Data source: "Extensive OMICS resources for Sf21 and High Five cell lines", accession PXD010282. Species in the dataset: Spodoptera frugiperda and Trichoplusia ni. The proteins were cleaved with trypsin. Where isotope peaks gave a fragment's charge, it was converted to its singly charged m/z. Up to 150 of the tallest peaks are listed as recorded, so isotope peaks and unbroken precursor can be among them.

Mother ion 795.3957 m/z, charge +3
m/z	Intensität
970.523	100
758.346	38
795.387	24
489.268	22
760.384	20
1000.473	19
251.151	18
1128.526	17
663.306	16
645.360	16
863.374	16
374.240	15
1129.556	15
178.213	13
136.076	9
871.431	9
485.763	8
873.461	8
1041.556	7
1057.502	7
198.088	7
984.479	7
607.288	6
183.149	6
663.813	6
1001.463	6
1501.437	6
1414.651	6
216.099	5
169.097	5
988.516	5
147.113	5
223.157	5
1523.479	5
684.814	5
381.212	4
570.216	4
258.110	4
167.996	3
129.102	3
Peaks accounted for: 147.113 y1 | 374.240 y4 | 489.268 y5 | 645.360 y7 | 760.384 y8 | 873.461 y9 | 970.523 y10 | 485.763 y10^2 | 1041.556 y11 | 251.151 b2 | 758.346 b7 | 871.431 b8 | 1000.473 b9 | 1057.502 b10 | 1128.526 b11 | 1414.651 b14 | 129.102 y1-18 | 663.306 b13-18^2 | 223.157 a2 | 169.097 internal AP | 198.088 internal NT-18 | 216.099 internal NT | 258.110 internal EGA | 663.813 b13-18^2 13C
Top candidate: HLSFGTDIEGANTAPLDGVN[+0.9840]GVAK (high, 99%)
Calculated monoisotopic mass: 2383.1656 Da | Precursor mass error: -0.1 ppm | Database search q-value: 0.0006 | Source protein: Endoplasmic reticulum-Golgi intermediate compartment protein 3 (LOC113501558, A0A7E5WD15) | Observed mass: 2383.165 Da | Residues the ladder does not order: H1-L2, S3-D7, N12-T13, G18-V19, G21-A23